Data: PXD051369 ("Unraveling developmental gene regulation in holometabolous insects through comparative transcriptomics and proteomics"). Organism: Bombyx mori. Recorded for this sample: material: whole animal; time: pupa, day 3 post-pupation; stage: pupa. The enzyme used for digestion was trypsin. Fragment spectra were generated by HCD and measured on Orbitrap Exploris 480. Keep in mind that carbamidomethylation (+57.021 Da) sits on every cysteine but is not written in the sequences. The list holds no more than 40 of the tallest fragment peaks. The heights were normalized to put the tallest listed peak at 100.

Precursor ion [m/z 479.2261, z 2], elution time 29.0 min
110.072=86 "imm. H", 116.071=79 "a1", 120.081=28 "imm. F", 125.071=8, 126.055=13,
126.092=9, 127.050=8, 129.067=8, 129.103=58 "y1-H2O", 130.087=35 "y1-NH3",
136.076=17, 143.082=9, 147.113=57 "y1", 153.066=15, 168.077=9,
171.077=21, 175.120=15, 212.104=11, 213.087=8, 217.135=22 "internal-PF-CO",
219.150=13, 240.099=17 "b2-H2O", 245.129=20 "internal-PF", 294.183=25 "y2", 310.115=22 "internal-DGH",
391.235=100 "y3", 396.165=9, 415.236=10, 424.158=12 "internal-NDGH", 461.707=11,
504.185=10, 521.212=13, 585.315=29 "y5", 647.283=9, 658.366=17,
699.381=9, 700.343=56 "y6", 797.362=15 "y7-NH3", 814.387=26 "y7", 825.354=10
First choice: [Acetyl]-TNDGHPFK
Certainty: 90%
Not ruled out: -
Modifications: acetylation on the N-terminus | Formula: C42H60N12O14 | Calculated monoisotopic mass: 956.4352 Da | Cleavages seen: 6 of 7 | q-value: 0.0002 | Measured neutral mass: 956.438 Da | Residues whose order the peaks leave open: G4-H5